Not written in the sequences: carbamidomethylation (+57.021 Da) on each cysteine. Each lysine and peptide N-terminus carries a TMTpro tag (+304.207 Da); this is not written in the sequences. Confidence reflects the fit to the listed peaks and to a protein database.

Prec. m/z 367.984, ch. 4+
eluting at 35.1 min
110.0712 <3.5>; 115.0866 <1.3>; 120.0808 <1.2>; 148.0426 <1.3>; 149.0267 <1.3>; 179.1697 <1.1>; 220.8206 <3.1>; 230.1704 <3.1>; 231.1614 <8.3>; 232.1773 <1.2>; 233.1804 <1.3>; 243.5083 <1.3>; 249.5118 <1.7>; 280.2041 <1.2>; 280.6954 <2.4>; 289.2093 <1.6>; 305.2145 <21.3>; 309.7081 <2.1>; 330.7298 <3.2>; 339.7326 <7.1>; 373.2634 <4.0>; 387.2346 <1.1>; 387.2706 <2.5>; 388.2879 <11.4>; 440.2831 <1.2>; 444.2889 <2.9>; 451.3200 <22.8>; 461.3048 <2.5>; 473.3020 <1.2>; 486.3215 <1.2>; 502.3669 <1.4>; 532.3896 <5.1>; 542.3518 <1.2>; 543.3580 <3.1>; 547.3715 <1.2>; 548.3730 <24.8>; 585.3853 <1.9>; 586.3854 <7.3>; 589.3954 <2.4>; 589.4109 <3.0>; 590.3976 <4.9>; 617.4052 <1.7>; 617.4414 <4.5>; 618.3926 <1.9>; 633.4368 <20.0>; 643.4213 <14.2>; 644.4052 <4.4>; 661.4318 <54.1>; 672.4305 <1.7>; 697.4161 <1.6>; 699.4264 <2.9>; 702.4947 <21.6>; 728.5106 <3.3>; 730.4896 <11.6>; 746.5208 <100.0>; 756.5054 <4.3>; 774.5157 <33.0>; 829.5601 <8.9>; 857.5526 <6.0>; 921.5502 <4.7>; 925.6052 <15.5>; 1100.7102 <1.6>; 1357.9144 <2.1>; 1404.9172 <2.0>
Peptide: RVTIM(ox)PK, 99%
PTMs: oxidation on M5 | Elemental formula: C53[13C]14H119N13[15N]4O16S | Calculated mass: 1467.9093 Da | Explained intensity: 66% | Cleavages seen: 6 of 6 | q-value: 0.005 | Measured neutral mass: 1467.907 Da
Marked peaks: a4 746.5208, b3 661.4318, b4 774.5157, y2 548.3730, y1 451.3200, whole tag 305.2145, a3 633.4368, b3-H2O 643.4213, b1 2+ 231.1614, b5-CH4SO 857.5526, a2 532.3896, b5 921.5502, b3-NH3 644.4052, b4-H2O 756.5054, b2-NH3 543.3580, b2 2+ 280.6954

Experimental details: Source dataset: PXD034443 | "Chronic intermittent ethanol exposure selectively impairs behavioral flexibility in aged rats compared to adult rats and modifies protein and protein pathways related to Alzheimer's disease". The sample was taken from Rattus norvegicus. The sample: material: hippocampus; time: aged (70 weeks old at start); tmt mix: ethanol gavage and water gavage rats; fraction: 15. Proteins were digested with trypsin. For these measurements the instrument was Q Exactive HF.